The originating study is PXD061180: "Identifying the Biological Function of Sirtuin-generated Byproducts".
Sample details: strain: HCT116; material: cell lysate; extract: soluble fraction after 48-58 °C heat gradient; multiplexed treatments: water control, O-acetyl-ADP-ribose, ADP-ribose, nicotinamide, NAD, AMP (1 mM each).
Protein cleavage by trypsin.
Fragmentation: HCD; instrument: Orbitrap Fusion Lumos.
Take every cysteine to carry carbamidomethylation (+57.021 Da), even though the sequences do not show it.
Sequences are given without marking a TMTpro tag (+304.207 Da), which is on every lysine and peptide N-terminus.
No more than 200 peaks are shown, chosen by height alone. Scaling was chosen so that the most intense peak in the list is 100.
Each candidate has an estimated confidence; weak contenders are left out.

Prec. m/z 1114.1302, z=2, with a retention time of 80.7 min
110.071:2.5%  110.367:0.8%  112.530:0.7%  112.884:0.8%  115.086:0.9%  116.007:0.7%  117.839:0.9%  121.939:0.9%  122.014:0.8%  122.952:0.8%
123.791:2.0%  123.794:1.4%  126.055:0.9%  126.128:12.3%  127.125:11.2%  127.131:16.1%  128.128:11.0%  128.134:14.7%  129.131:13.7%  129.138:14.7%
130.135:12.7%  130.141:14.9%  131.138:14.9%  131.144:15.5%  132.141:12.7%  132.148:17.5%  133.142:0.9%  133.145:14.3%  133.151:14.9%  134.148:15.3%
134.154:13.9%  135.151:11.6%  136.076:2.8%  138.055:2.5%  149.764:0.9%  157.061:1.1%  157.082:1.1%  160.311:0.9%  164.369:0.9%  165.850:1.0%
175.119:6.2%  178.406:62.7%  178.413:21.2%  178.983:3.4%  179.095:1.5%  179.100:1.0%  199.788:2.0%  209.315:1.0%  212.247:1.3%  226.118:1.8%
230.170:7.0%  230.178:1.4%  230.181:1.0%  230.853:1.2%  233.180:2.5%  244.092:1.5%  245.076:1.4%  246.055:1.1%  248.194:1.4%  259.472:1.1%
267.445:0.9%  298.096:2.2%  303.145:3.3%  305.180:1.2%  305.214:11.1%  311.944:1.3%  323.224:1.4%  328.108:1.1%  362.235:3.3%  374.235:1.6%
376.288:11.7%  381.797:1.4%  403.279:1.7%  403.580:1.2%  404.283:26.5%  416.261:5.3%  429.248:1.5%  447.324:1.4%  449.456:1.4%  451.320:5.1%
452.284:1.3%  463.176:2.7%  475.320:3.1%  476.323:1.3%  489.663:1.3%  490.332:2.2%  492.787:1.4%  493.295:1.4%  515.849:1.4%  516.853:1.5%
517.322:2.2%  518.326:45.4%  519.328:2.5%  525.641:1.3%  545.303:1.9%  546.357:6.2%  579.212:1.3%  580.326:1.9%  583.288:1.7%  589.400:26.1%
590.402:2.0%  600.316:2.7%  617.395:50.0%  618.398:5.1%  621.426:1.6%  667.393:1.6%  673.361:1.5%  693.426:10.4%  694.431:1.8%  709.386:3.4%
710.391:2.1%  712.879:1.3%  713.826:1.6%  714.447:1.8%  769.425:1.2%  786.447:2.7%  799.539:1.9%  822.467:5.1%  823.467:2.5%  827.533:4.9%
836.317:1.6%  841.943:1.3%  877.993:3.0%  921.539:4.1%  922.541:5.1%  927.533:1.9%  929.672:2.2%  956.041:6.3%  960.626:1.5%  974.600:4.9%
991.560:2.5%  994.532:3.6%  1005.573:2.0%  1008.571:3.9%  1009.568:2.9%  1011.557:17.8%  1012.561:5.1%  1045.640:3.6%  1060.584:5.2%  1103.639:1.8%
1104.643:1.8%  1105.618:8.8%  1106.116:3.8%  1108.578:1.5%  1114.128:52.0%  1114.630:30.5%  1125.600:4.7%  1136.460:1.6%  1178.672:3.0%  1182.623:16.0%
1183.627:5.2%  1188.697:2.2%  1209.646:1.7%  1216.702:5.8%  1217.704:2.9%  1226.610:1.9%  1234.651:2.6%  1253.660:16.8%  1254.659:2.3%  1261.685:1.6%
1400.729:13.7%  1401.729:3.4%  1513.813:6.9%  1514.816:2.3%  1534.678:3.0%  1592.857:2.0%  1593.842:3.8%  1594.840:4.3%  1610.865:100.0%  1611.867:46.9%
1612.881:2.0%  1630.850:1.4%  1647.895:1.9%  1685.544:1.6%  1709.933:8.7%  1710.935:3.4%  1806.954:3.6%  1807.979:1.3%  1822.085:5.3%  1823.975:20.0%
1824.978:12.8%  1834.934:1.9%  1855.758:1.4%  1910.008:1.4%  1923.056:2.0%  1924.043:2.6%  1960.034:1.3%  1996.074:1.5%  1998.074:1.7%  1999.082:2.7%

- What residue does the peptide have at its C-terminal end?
  Arginine, R.

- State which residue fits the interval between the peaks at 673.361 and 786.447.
  Observed difference: 113.086. Matching residue: leucine or isoleucine (L/I). Residue mass: 113.084.

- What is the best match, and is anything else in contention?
  VNVPLFAGNPQLQEQLR - 99%

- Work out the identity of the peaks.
  tag reporter 126.13
tag reporter 127.13
tag reporter 127.13
tag reporter 128.13
tag reporter 128.13
tag reporter 129.13
tag reporter 129.14
tag reporter 130.14
tag reporter 130.14
tag reporter 131.14
tag reporter 131.14
tag reporter 132.14
tag reporter 132.15
tag reporter 133.14
tag reporter 133.15
tag reporter 133.15
tag reporter 134.15
tag reporter 134.15
tag reporter 135.15
y1 175.12
int(PQ) 226.12
tag ion 305.21
a1 376.29
b1 404.28
y3 416.26
int(PLFA) 429.25
a2 490.33
b2 518.33
b2 13C 519.33
y4 545.30
a3 589.40
a3 13C 590.40
int(PLFAGN) 600.32
b3 617.40
b3 13C 618.40
y5 673.36
b4 714.45
y6-NH3 769.43
y6 786.45
a5 799.54
b5 827.53
b6 974.60
y8-NH3 994.53
y8 1011.56
y8 13C 1012.56
b7 1045.64
prec-NH3(2+) 1105.62
prec-NH3(2+) 13C 1106.12
y9-NH3 1108.58
prec(2+) 1114.13
prec(2+) 13C 1114.63
y9 1125.60
y10 1182.62
y10 13C 1183.63
b9 1216.70
b9 13C 1217.70
y11 1253.66
y11 13C 1254.66
y12 1400.73
y12 13C 1401.73
y13 1513.81
y13 13C 1514.82
y14-H2O 1592.86
y14-NH3 1593.84
y14-NH3 13C 1594.84
y14 1610.87
y14 13C 1611.87
y14 13C2 1612.88
y15 1709.93
y15 13C 1710.94
y16-NH3 1806.95
y16 1823.98
y16 13C 1824.98

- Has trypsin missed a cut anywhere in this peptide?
  Zero.

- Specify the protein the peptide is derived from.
  Ubiquilin-4 (UBQLN4, Q9NRR5), residues 425 to 441.

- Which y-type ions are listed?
  y1, y3, y4, y5, y6, y8, y9, y10, y11, y12, y13, y14, y15 and y16.

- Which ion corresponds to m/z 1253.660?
  m/z 1253.660 represents y11, namely the last 11 residues (AGNPQLQEQLR), charge 1+.